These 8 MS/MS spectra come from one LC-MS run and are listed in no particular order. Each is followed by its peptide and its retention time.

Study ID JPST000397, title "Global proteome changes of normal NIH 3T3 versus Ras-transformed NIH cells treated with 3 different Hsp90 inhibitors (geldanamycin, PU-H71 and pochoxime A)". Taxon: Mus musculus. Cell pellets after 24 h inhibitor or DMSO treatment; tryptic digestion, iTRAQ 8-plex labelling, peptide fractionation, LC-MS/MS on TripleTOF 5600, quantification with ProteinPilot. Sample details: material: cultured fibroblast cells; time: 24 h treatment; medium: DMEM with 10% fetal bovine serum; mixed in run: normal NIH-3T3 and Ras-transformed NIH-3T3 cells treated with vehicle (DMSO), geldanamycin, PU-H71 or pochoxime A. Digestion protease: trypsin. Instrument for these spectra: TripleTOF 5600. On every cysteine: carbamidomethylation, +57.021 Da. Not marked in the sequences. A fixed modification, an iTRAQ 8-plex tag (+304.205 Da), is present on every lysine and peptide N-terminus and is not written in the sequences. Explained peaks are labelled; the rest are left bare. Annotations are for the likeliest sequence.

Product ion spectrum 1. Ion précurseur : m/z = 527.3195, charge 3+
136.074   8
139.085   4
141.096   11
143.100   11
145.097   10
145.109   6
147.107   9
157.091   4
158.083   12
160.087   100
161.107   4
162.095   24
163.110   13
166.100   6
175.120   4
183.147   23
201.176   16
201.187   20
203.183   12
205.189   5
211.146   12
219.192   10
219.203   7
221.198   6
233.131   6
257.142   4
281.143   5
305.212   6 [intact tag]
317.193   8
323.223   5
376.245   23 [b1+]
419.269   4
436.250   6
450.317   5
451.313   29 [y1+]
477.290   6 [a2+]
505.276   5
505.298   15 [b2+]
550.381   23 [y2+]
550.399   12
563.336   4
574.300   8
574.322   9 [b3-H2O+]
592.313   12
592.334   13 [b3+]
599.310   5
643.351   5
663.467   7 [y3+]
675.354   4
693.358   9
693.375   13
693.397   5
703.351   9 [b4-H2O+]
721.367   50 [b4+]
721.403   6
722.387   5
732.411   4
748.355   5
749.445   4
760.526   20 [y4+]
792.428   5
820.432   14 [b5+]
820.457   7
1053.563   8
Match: AESEVPIVK
Probability correct: 99%
Not ruled out: none
tR = 24.3 min

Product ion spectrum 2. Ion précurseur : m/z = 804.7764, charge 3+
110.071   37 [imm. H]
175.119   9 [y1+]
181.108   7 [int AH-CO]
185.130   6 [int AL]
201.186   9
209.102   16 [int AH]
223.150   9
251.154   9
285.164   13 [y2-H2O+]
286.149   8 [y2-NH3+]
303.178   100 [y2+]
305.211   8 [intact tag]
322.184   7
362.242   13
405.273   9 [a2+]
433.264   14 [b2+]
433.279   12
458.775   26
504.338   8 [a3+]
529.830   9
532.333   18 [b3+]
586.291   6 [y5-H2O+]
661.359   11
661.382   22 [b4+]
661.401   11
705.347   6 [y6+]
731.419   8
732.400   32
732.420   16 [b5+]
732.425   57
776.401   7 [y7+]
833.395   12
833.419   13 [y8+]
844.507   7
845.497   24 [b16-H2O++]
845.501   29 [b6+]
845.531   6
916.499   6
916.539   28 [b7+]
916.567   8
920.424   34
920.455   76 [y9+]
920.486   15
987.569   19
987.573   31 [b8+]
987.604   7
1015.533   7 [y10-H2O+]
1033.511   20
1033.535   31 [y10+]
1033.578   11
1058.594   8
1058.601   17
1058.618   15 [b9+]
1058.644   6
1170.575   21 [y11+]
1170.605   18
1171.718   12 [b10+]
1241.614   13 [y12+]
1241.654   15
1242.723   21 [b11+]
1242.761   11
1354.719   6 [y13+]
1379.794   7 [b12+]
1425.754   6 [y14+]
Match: GAVEALAAALAHISGATSVDQR
Probability correct: 99%
Not ruled out: none
tR = 52.1 min

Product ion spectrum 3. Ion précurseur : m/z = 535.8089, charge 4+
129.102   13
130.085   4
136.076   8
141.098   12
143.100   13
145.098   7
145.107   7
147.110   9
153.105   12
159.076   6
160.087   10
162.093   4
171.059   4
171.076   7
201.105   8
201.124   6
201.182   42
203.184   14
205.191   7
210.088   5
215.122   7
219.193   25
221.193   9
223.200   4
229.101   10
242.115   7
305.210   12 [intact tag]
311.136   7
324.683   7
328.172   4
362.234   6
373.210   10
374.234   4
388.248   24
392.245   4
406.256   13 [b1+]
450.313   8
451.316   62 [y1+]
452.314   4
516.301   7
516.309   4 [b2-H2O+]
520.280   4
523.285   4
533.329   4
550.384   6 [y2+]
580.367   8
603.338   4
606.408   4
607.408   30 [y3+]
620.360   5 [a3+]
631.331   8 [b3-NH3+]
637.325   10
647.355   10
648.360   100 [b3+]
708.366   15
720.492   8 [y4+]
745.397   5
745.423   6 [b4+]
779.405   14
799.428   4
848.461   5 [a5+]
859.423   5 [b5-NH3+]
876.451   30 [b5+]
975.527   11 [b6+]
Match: TQNPMVTGTSVLGVK
Probability correct: 99%
Not ruled out: none
tR = 32.6 min

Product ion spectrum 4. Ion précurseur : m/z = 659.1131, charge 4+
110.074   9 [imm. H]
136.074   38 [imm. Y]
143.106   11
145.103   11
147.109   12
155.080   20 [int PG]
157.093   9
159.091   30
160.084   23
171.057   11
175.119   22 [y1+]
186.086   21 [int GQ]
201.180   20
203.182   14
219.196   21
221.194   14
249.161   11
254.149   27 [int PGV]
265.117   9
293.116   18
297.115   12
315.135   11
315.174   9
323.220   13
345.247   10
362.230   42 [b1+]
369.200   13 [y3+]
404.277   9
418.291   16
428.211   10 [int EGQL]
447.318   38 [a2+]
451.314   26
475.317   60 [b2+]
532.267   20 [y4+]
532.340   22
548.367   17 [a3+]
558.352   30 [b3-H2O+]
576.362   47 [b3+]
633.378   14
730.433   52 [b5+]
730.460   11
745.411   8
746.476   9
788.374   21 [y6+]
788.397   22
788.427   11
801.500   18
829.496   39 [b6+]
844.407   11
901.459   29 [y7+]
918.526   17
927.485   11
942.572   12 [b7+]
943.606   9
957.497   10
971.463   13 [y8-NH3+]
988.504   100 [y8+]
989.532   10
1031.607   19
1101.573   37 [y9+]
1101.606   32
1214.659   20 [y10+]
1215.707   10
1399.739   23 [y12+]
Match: GLTPGVIYEGQLISIQQYGHR
Probability correct: 99%
Not ruled out: none
tR = 41.1 min

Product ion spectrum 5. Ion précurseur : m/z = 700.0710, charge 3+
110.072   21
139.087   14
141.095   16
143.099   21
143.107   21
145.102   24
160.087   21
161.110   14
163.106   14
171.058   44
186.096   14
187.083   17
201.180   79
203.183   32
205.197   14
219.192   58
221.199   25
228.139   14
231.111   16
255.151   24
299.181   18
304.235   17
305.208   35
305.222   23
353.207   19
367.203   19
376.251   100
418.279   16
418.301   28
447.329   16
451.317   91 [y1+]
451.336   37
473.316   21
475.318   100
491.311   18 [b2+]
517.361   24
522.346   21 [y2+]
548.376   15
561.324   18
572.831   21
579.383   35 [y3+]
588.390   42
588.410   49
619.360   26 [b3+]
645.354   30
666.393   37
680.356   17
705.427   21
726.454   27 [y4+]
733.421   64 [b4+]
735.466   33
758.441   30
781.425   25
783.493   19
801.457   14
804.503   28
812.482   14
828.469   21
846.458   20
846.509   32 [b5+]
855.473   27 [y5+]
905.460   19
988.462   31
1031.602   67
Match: SVQNLANLVEFGAK
Probability correct: 99%
Not ruled out: none
tR = 44.5 min

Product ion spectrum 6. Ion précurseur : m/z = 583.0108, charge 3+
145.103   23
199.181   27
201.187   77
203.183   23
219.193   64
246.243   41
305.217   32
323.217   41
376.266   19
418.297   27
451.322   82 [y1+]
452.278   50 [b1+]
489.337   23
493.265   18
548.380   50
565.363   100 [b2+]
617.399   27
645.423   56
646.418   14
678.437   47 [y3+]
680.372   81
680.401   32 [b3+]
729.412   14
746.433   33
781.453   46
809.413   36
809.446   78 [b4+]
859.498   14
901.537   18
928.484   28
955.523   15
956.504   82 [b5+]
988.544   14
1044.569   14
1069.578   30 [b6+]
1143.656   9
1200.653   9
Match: FLDEFLLNK
Probability correct: 99%
Not ruled out: none
tR = 49.7 min

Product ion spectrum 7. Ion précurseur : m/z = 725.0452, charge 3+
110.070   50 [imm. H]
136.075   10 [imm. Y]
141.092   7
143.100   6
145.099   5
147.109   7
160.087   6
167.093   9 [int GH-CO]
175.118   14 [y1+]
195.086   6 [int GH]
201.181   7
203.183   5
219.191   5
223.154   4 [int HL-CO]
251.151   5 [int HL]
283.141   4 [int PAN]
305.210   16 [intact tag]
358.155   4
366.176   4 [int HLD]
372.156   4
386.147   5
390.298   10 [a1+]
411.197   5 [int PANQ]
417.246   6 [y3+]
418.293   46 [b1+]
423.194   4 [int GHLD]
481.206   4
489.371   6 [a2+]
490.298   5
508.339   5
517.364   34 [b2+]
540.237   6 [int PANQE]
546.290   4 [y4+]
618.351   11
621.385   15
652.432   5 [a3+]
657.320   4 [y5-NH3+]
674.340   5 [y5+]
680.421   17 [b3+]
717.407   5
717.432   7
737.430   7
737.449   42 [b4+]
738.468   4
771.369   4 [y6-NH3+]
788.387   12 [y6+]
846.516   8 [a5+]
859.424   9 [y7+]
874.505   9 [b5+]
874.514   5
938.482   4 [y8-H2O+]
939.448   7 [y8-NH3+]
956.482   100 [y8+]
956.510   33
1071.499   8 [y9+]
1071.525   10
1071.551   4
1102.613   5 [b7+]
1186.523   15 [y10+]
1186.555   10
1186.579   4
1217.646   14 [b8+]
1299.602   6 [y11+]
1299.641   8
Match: IVYGHLDDPANQEIER
Probability correct: 99%
Not ruled out: none
tR = 29.3 min

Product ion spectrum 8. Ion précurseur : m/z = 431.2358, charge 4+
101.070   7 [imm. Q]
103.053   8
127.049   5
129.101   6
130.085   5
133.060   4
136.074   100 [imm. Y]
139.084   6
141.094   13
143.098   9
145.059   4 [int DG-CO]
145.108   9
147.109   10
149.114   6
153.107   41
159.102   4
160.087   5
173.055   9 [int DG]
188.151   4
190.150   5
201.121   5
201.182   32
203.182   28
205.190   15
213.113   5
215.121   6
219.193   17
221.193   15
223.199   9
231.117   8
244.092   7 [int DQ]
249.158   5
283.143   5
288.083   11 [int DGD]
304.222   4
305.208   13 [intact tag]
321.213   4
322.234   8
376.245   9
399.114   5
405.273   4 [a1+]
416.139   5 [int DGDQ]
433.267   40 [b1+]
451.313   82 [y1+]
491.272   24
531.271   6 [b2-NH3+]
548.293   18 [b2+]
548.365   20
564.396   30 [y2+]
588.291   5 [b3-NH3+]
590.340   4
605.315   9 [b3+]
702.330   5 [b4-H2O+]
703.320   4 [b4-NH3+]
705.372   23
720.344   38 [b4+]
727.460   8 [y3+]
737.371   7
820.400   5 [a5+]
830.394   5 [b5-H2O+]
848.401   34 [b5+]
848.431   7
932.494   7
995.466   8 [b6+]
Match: QDGDQFYIK
Probability correct: 99%
Not ruled out: none
tR = 26.2 min